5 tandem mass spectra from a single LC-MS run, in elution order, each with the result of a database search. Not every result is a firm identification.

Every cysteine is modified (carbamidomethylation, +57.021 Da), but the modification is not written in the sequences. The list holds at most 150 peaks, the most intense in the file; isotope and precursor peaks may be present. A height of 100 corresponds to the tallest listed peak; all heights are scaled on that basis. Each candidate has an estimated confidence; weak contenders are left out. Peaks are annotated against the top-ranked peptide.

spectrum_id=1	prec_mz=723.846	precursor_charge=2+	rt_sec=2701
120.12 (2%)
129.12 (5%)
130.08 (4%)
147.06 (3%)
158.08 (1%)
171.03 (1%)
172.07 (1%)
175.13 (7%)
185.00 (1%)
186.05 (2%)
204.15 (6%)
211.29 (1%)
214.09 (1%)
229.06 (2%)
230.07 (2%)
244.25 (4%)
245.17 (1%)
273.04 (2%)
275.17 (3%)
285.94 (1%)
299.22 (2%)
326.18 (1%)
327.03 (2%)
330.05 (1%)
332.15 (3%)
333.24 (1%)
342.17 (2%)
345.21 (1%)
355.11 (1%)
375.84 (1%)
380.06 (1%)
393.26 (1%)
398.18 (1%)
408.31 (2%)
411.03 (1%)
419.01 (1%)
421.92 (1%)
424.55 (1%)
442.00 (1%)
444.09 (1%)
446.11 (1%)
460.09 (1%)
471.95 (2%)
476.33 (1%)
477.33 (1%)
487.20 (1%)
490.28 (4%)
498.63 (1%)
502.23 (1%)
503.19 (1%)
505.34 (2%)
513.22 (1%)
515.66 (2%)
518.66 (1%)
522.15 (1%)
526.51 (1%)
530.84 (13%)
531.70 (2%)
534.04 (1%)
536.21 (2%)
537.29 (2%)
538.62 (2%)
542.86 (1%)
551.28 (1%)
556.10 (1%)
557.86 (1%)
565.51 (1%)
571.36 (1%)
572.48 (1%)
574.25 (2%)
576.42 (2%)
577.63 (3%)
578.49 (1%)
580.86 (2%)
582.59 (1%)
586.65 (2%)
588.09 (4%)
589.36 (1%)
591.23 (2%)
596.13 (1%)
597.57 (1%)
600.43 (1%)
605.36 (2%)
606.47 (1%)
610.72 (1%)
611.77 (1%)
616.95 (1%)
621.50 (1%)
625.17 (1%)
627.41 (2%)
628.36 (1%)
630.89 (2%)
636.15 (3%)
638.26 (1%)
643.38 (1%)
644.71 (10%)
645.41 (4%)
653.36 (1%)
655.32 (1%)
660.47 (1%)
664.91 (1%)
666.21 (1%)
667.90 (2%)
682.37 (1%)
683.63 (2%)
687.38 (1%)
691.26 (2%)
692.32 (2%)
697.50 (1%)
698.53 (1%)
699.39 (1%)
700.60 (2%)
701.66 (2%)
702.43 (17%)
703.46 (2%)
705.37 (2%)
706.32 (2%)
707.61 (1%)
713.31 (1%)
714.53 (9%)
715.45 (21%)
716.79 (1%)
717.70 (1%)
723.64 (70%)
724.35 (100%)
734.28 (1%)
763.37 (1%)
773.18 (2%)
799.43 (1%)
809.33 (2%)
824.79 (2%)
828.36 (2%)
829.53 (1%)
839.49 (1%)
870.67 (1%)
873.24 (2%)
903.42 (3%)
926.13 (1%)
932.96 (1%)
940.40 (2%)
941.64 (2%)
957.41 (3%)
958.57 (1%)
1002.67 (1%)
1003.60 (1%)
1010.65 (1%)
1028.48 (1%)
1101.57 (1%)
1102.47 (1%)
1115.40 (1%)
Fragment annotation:
y1 +K: 147.06
y2 +G: 204.15
y3 +A: 275.17
y4 +G: 332.15
y6 +AS: 490.28
y7 +D: 605.36
y8 +E: 734.28
y11++ +GLR: 530.84
y13++ +LD: 644.71
b4: 444.09
b6 +LR: 713.31
b8 +ED: 957.41
b9 +A: 1028.48
b10 +S: 1115.40
y1-H2O: 129.12
y2-H2O: 186.05
b8-NH3: 940.40
a2: 244.25
p-H2O++: 714.53
b8 13C: 958.57
Best hit: [Carbamyl]-DLDGLREDASGAGK
Match confidence: fair

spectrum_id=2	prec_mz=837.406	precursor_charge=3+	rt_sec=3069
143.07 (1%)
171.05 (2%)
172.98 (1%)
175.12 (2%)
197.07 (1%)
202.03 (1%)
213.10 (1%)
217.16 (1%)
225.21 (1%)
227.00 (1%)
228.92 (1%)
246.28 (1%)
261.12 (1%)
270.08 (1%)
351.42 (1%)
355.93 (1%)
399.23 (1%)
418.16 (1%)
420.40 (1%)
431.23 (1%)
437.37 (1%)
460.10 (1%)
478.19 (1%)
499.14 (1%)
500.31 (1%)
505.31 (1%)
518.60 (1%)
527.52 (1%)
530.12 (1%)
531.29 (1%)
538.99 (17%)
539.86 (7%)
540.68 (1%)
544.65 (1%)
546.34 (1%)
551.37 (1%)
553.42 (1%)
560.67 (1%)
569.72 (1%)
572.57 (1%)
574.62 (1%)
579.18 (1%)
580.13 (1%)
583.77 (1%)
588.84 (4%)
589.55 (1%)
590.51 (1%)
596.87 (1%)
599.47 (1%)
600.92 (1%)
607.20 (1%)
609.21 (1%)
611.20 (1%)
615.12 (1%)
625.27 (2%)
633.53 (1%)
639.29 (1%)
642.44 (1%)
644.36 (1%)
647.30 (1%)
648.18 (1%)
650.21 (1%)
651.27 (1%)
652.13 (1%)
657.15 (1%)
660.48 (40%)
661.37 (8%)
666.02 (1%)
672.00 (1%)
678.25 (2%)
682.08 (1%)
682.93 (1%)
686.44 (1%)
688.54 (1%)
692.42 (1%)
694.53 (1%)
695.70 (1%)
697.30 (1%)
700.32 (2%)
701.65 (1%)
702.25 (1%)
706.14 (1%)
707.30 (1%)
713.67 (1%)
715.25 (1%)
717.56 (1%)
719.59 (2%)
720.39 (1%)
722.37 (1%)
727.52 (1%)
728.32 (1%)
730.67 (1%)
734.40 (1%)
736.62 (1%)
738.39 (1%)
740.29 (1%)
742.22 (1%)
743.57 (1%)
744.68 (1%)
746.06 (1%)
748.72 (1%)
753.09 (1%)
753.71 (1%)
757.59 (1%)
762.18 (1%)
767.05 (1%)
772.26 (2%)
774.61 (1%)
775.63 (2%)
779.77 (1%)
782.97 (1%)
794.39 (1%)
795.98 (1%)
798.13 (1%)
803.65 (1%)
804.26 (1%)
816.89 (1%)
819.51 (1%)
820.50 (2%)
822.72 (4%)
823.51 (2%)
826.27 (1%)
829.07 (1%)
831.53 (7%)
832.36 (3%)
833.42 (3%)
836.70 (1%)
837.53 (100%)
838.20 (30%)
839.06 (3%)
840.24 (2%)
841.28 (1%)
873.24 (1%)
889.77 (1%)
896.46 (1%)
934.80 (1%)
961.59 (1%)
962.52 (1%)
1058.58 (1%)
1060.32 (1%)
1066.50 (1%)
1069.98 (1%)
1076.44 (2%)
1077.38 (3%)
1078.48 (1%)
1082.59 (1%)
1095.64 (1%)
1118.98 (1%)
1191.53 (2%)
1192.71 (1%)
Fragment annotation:
y1 +R: 175.12
y11++: 660.48
b2 +TA: 172.98
b12: 1191.53
b11++ or y9++: 538.99
b12 13C: 1192.71
Best hit: TAGTGSSNRFPN[Deamidated]SRDELPYNVAR
Match confidence: tentative
Other contenders: TAGTGSSN[Deamidated]RFPNSRDELPYNVAR [speculative]
The site of the modification is ambiguous.

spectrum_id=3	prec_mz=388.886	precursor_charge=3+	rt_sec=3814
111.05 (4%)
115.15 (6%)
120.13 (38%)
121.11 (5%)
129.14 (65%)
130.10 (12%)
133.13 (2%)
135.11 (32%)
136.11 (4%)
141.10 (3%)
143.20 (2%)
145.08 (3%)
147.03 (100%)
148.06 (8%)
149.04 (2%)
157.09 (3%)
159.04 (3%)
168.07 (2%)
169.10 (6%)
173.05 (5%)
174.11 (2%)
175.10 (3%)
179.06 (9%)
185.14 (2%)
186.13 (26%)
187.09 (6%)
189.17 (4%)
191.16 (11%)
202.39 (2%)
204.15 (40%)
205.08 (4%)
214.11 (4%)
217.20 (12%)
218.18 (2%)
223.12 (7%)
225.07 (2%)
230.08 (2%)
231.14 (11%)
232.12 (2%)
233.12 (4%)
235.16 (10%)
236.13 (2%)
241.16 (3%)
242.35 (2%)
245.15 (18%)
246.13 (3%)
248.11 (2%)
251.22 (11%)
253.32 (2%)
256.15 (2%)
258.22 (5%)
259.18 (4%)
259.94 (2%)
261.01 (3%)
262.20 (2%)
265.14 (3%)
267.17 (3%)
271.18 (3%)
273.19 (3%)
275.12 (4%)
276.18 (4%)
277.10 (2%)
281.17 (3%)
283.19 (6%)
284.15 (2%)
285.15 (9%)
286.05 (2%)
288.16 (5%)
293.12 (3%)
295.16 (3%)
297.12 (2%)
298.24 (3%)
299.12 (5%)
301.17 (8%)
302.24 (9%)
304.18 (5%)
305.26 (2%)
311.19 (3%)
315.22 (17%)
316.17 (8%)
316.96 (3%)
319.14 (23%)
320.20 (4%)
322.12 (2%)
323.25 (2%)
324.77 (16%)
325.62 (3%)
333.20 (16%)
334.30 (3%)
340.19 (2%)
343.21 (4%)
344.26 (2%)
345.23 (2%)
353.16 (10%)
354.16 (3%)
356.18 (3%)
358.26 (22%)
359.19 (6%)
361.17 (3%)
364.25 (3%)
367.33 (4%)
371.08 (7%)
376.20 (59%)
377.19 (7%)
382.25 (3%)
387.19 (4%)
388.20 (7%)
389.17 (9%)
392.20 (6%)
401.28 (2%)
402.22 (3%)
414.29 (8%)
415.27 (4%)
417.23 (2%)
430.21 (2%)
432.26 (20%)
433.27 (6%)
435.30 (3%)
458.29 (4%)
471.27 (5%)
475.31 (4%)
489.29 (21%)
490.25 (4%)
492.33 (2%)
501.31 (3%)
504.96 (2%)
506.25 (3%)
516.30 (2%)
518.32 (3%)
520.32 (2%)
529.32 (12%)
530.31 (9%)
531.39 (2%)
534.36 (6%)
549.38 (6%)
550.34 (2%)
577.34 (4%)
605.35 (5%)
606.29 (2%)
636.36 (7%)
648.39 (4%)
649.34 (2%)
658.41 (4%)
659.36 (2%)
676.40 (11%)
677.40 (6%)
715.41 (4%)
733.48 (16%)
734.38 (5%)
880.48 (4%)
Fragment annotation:
y1 +K: 147.03
y2 +G: 204.15
y3 +N[Deamidated]: 319.14
y4 +G: 376.20
y5 +I: 489.29
y5++: 245.15
y6 +F: 636.36
y7 +P: 733.48
y8 +F: 880.48
b2 +VG: 157.09
b3 +K: 285.15
b4 +F: 432.26
b5 +P: 529.32
b6 +F: 676.40
y2-H2O: 186.13
y3-H2O: 301.17
y3-NH3: 302.24
b4-H2O: 414.29
a2 or y1-H2O: 129.14
y4-H2O or y7-H2O++: 358.26
F immonium: 120.13
y4 13C: 377.19
b4 13C: 433.27
y5 13C: 490.25
b6 13C: 677.40
y7 13C: 734.38
Best hit: VGKFPFIGN[Deamidated]GK
Match confidence: firm
Intensity explained: 50%

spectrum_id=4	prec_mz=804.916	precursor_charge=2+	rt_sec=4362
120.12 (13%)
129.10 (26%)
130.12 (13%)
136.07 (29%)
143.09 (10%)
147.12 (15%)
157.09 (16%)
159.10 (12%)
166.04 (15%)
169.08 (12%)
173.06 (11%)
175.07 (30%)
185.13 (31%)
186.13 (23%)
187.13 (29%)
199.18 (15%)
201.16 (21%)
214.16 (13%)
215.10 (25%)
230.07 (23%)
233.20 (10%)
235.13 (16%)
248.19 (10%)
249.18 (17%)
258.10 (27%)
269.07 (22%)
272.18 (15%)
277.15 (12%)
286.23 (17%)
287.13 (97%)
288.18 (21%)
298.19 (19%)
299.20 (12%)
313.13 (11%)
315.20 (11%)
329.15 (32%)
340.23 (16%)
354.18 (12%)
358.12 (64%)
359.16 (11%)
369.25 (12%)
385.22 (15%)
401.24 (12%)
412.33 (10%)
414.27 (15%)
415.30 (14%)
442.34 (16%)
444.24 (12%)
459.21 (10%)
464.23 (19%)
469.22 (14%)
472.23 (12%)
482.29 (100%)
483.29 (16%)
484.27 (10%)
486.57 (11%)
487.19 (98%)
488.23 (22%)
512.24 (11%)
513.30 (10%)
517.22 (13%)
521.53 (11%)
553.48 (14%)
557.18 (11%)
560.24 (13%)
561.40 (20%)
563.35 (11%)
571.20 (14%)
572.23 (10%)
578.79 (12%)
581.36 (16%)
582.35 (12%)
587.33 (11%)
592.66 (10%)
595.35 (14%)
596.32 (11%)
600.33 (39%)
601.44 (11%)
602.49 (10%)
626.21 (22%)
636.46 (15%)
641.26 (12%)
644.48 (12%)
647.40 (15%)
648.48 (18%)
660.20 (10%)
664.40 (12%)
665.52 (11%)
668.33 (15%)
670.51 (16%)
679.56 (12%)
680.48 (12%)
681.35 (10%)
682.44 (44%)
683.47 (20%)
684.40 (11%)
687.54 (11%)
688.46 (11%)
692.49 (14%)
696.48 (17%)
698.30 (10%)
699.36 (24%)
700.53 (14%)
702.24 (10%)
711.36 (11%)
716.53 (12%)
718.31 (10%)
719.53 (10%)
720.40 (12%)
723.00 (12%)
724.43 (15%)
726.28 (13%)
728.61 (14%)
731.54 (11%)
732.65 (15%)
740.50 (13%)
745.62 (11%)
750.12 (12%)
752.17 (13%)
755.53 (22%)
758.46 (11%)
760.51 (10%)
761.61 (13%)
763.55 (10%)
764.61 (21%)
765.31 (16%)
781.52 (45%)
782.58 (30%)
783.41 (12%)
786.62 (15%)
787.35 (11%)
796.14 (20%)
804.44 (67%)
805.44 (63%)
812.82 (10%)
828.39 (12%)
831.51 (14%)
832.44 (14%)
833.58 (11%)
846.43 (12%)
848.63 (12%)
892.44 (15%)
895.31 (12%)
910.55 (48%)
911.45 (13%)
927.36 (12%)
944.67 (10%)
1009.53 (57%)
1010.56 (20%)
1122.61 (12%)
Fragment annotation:
y1 +K: 147.12
y2 +T: 248.19
y3 +H: 385.22
y4 +P: 482.29
y5 +L: 595.35
y6 +S: 682.44
y7 +V: 781.52
y8 +E: 910.55
y9 +V: 1009.53
y10 +I: 1122.61
b1 +[Carbamyl]-D: 159.10
b2 +A: 230.07
b3 +G: 287.13
b4 +A: 358.12
b5 +E: 487.19
b6 +I: 600.33
b7 +V: 699.36
b8 +E: 828.39
y1-H2O: 129.10
y6-H2O: 664.40
b3-H2O: 269.07
b5-H2O: 469.22
a5: 459.21
p-H2O++: 796.14
b4 13C: 359.16
y4 13C: 483.29
b5 13C: 488.23
b6 13C: 601.44
y6 13C: 683.47
b7 13C: 700.53
y8 13C: 911.45
y9 13C: 1010.56
Best hit: [Carbamyl]-DAGAEIVEVSLPHTK
Match confidence: good
Intensity explained: 35%

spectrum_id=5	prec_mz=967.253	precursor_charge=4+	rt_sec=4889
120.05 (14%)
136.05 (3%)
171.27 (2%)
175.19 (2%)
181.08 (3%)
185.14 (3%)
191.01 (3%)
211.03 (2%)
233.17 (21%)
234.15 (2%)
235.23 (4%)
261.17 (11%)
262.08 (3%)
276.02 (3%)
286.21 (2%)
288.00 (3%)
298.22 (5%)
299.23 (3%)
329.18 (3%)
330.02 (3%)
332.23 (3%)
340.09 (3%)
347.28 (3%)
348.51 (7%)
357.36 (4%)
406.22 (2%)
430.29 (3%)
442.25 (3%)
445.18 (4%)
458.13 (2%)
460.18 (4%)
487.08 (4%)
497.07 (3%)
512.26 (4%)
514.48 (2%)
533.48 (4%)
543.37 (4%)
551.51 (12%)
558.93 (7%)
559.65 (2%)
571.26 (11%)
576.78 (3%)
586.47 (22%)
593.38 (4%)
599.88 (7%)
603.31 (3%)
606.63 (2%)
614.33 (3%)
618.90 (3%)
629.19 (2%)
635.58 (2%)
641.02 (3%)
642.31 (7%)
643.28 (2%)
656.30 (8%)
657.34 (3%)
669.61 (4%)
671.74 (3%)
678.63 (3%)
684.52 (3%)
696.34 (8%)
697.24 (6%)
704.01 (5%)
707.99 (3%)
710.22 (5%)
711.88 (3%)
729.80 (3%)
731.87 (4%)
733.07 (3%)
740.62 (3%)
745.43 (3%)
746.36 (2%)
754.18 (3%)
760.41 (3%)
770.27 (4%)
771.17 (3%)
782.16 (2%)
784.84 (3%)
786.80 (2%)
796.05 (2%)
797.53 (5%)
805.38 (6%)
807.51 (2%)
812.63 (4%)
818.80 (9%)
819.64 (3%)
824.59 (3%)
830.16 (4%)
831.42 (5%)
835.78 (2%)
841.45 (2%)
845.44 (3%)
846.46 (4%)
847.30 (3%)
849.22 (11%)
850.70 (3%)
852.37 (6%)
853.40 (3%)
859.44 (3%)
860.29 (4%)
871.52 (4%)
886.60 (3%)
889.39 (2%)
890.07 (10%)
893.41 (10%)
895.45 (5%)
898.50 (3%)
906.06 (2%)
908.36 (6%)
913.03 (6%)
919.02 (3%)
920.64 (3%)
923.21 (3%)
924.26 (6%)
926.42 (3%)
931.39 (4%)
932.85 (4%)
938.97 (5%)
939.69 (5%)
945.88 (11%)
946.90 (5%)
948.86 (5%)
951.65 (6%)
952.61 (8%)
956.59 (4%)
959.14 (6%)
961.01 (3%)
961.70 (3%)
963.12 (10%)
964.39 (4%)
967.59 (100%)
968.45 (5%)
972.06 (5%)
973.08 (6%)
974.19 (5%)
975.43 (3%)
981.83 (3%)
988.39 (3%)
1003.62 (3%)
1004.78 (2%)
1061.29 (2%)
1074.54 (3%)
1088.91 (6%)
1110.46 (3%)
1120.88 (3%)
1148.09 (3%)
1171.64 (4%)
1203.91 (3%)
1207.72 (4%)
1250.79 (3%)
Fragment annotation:
y1 +R: 175.19
y6: 696.34
y7 +Y: 859.44
y9 +TN: 1074.54
y10 +P: 1171.64
y10++: 586.47
y24+++: 890.07
b2 +IF: 261.17
b3 +A: 332.23
b6 +GVD: 603.31
b10++: 551.51
b11++ +P: 599.88
b12++ +L: 656.30
a2: 233.17
F immonium: 120.05
Y immonium: 136.05
Best hit: IFAGVDLTRQPLPVTPTVHYNM[Oxidation]GGIPTNYHGEVVR picked at isotope +1
Match confidence: good
Intensity explained: 18%

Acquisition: Species in the dataset: Rhizobium sp. Leaf68 and Sphingomonas sp. Leaf257. Protease used: trypsin. For these measurements the instrument was Orbitrap Fusion and fragmentation was done by HCD. Fragments were measured at unit resolution, so match them within 0.5 m/z.